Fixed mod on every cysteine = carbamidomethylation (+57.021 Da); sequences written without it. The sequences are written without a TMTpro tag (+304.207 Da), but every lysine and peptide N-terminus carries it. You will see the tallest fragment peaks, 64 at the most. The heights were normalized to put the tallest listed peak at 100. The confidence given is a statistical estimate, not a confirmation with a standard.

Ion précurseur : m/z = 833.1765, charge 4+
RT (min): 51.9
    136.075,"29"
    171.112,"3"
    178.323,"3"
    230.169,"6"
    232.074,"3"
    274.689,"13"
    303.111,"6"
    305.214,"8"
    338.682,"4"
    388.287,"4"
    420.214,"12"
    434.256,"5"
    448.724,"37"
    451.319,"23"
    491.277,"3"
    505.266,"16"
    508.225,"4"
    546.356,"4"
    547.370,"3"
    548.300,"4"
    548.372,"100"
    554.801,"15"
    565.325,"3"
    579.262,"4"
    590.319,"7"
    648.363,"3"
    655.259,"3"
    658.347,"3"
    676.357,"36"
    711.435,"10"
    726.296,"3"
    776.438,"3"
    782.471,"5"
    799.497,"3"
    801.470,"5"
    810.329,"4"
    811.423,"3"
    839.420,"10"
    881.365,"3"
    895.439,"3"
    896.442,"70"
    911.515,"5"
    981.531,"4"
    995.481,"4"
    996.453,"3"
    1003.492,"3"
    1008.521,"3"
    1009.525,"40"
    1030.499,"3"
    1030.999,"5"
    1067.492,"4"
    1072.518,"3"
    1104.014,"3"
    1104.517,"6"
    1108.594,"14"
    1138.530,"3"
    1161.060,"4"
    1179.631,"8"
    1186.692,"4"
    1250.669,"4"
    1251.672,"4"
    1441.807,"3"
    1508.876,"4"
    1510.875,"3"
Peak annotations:
y1: 451.32
y2: 548.37
y2²⁺: 274.69
y3: 711.44
y4: 782.47
y5: 911.52
b1: 434.26
b2: 491.28
b3: 548.30
b4: 676.36
b5: 839.42
b6: 896.44
b7: 1009.53
b8: 1108.59
b9: 1179.63
b10: 1250.67
b19²⁺: 1030.50
b20²⁺: 1104.01
b4-H2O: 658.35
a4: 648.36
a5: 811.42
a7: 981.53
int. GL: 171.11
int. AC: 232.07
int. AAC: 303.11
Y immonium: 136.08
cleaved tag: 305.21
b19²⁺ iso1: 1031.00
b20²⁺ iso1: 1104.52
b10 iso1: 1251.67
Best match: EGGQYGLVAACAAGGQGHAM(+15.99)IVEAYPK - high
Molecular formula: C133[13C]14H231N35[15N]4O44S2 | Monoisotopic mass: 3328.6830 Da | Intensity explained: 70% | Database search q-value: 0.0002 | Protein: Trifunctional enzyme subunit beta, mitochondrial (HADHB, P55084) | Observed mass: 3328.677 Da | Residues the ladder does not order: C11-A19, I21-V22

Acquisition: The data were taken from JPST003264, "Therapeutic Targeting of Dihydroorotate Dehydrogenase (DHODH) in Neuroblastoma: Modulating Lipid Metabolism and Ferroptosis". Taxonomy: Homo sapiens. Experimental condition: strain: SK-N-BE(2)C; material: cells; medium: DMEM with 10% fetal bovine serum; mixed conditions: Regorafenib vs DMSO vehicle, DHODH shRNA knockdown vs LacZ control; fraction: fraction 7. Enzymatic digestion was performed using trypsin. Spectra were acquired by HCD fragmentation; the instrument was Orbitrap Fusion Lumos.